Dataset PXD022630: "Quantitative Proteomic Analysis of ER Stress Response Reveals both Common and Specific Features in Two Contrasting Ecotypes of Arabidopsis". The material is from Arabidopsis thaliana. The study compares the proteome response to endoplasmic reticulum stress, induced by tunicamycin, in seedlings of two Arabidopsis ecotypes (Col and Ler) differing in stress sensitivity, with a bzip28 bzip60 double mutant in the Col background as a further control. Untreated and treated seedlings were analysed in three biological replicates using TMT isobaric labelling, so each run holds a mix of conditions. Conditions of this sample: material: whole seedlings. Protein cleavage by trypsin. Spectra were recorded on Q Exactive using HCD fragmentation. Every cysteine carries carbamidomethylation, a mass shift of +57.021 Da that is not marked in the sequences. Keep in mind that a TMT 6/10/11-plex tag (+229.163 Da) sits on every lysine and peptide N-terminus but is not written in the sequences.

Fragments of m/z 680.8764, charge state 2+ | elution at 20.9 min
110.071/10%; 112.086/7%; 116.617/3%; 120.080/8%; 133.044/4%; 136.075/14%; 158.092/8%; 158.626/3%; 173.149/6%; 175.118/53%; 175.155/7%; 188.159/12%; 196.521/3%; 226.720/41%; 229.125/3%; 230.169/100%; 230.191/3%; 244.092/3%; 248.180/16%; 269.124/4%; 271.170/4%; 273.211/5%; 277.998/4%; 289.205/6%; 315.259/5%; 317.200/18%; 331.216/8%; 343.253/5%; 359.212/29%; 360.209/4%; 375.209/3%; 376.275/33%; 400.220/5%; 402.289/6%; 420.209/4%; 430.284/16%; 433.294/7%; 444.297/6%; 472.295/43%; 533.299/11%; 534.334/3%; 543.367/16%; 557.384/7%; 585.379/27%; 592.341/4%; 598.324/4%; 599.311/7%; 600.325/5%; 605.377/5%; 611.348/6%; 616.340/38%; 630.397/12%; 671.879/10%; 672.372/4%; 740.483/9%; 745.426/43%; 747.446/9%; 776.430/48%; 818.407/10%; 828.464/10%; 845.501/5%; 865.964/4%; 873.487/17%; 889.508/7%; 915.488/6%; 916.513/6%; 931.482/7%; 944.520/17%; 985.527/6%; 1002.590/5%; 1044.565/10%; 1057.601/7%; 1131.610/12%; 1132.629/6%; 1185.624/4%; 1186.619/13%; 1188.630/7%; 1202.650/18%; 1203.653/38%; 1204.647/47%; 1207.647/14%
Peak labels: y1 = 175.118, y5 = 616.340, y7 = 818.407, y8 = 931.482, y9 = 1044.565, b1 = 317.200, b2 = 430.284, b3 = 543.367, b4 = 630.397, b5 = 745.426, b6 = 873.487, b7 = 944.520, b8 = 1057.601, y1-NH3 = 158.092, y3-NH3 = 400.220, y5-H2O = 598.324, y5-NH3 = 599.311, a1 = 289.205, a2 = 402.289, a7 = 916.513, parent-H2O^2+ = 671.879, parent-NH3^2+ = 672.372, imm R-NH3 = 112.086, intact tag = 230.169, y5-NH3 isotope = 600.325
Match: SLLSDQALER, probability 0.90
Mods: only the fixed ones
Chemical formula: C55[13C]4H102N15[15N]O20
Calculated monoisotopic mass: 1359.7561 Da
Mass error: -13.1 ppm
Bond coverage: 9 of 9
Stretches of unproven order: none